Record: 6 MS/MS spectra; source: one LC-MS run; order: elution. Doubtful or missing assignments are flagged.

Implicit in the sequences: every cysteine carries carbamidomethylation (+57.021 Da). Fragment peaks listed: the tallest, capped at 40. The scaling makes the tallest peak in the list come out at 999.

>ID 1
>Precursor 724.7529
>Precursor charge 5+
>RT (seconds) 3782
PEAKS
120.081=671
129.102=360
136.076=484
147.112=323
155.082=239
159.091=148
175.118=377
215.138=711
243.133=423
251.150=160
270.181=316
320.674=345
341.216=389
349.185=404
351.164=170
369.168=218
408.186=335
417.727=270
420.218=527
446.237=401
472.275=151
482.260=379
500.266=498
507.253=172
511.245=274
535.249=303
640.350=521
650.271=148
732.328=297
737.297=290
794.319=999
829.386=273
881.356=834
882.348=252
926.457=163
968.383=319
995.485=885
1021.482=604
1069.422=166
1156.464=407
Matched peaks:
m/z 175.118: y1
m/z 420.218: y4
m/z 535.249: y5
m/z 650.271: y6
m/z 737.297: y7
m/z 794.319: y8
m/z 881.356: y9
m/z 968.383: y10
m/z 1069.422: y11
m/z 1156.464: y12
m/z 732.328: y15++
m/z 829.386: y17++
m/z 243.133: b2
m/z 500.266: b5
m/z 369.168: b4-H2O
m/z 482.260: b5-H2O
m/z 215.138: a2
m/z 472.275: a5
m/z 155.082: GP internal
m/z 349.185: GPPP internal
m/z 446.237: PPPPG internal
Likeliest peptide: ELSGLPSGPSVGSGPPPPPPGPPPPPISTSSGSDDSASR isolated at M+1
How sure: fairly high, 90%
Also possible: none
PTMs: none
Theoretical neutral mass: 3617.7485 Da
Explained intensity: 55%
From protein: Adenylyl cyclase-associated protein 1 (Cap1, P40124)
Location: 215-253

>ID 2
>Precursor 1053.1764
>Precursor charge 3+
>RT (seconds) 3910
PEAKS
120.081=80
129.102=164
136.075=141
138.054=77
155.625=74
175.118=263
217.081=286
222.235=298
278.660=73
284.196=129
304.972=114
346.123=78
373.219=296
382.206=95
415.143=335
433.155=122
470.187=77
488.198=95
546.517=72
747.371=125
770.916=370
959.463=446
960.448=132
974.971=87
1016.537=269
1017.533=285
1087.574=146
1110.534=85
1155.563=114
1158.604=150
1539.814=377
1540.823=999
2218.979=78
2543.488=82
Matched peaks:
m/z 175.118: y1
m/z 373.219: y3
m/z 959.463: y9
m/z 1155.563: y11
m/z 284.196: b3
m/z 120.081: immonium F
Likeliest peptide: ALVFLSNQDGQKDPASEGSGPVPMTAADPTR isolated at M+1
How sure: low, 60%
Also possible: none

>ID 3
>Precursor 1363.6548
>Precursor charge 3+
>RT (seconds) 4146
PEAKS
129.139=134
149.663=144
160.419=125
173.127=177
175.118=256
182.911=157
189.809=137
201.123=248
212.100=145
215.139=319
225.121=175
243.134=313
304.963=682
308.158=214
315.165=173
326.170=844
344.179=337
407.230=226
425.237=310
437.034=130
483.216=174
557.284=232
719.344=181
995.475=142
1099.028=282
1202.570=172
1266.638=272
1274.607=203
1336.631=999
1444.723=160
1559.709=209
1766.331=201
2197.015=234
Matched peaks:
m/z 175.118: y1
m/z 1202.570: y11
m/z 1444.723: y13
m/z 1559.709: y14
m/z 2197.015: y20
m/z 1099.028: y20++
m/z 243.134: b2
m/z 344.179: b3
m/z 557.284: b5
m/z 225.121: b2-H2O
m/z 326.170: b3-H2O
m/z 425.237: b4-H2O
m/z 215.139: a2
m/z 173.127: TV-CO internal
m/z 201.123: TV internal
m/z 212.100: NP internal
m/z 315.165: TVN internal
m/z 483.216: PAAAGD internal
Likeliest peptide: ELTVNPAAAGDVHPIMHHPPSQIDDLETQWGVGSSPQR isolated at M+2
How sure: low, 55%
Also possible: none

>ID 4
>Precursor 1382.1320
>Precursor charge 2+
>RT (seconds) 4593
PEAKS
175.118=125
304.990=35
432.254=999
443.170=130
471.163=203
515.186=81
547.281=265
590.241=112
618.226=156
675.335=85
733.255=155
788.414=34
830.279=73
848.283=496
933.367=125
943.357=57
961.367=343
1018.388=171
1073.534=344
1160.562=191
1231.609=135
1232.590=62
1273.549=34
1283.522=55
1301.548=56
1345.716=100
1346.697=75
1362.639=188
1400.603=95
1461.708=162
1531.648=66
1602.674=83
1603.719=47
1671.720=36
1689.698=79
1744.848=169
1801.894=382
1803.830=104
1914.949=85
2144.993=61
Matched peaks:
m/z 175.118: y1
m/z 432.254: y4
m/z 547.281: y5
m/z 675.335: y6
m/z 788.414: y7
m/z 1073.534: y10
m/z 1160.562: y11
m/z 1231.609: y12
m/z 1362.639: y13
m/z 1461.708: y14
m/z 1744.848: y17
m/z 1801.894: y18
m/z 1914.949: y19
m/z 2144.993: y21
m/z 471.163: b4
m/z 618.226: b5
m/z 733.255: b6
m/z 848.283: b7
m/z 961.367: b8
m/z 1018.388: b9
m/z 1301.548: b12
m/z 1400.603: b13
m/z 1531.648: b14
m/z 1602.674: b15
m/z 1689.698: b16
m/z 830.279: b7-H2O
m/z 943.357: b8-H2O
m/z 1283.522: b12-H2O
m/z 1671.720: b16-H2O
m/z 443.170: a4
m/z 933.367: a8
m/z 1273.549: a12
m/z 515.186: DHFD internal
Likeliest peptide: SMDHFDDIGPSVVMASPGMIQN(deam)GLSR isolated at M+1
How sure: fairly high, 90%
Also possible: none
PTMs: deamidation on N22
Theoretical neutral mass: 2761.2510 Da
Explained intensity: 91%
From protein: Cleavage and polyadenylation specificity factor subunit 3 (Cpsf3, Q9QXK7)
Location: 313-338

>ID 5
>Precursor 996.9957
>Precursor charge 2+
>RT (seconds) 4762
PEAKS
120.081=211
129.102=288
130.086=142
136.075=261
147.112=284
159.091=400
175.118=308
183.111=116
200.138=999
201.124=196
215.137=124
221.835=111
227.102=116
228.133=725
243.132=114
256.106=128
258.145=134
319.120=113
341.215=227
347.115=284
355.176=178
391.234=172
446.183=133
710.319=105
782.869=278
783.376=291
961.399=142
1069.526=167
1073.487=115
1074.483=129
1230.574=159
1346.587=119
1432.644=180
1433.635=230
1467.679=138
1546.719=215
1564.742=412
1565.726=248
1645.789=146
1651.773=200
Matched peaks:
m/z 147.112: y1
m/z 1069.526: y8
m/z 1467.679: y11
m/z 1564.742: y12
m/z 782.869: y12++
m/z 1651.773: y13
m/z 228.133: b2
m/z 341.215: b3
m/z 129.102: y1-H2O
m/z 130.086: y1-NH3
m/z 258.145: y2-H2O
m/z 1546.719: y12-H2O
m/z 200.138: a2
m/z 183.111: IS-H2O internal
m/z 201.124: IS internal
m/z 120.081: immonium F
m/z 159.091: immonium W
m/z 783.376: y12++ M+1
Likeliest peptide: NIISPPWDFRDFEVEK isolated at M+1
How sure: fairly high, 90%
Also possible: none
PTMs: none
Theoretical neutral mass: 1990.9789 Da
Explained intensity: 60%
From protein: Cell division cycle protein 16 homolog (Cdc16, Q8R349)
Location: 557-572

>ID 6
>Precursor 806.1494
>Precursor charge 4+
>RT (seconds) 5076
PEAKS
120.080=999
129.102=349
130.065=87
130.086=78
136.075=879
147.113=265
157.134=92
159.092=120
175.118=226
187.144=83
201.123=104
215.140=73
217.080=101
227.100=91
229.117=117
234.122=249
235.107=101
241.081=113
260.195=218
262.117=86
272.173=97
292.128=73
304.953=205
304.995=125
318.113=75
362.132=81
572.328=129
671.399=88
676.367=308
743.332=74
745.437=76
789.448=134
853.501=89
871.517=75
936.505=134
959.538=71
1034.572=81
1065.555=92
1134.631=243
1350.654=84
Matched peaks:
m/z 147.113: y1
m/z 260.195: y2
m/z 676.367: y6
m/z 789.448: y7
m/z 936.505: y8
m/z 1065.555: y9
m/z 572.328: b5
m/z 671.399: b6
m/z 871.517: b8
m/z 1034.572: b9
m/z 129.102: y1-H2O
m/z 130.086: y1-NH3
m/z 853.501: b8-H2O
m/z 157.134: a2
m/z 201.123: SL internal
m/z 217.080: SE internal
m/z 229.117: VE internal
m/z 292.128: YQ internal
m/z 120.080: immonium F
m/z 136.075: immonium Y
Likeliest peptide: LAHHLVSLYYQSEEQVEEEFLDMAVLK isolated at M+1
How sure: fairly high, 90%
Also possible: none
PTMs: none
Theoretical neutral mass: 3219.5798 Da
Explained intensity: 65%
From protein: DNA replication licensing factor MCM4 (Mcm4, P49717)
Location: 661-687

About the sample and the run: Species sampled: Mus musculus. Sample conditions: material: male germ cells; fraction: fraction 2. Proteolysis was carried out with trypsin. How were the spectra acquired? On Q Exactive HF, using HCD.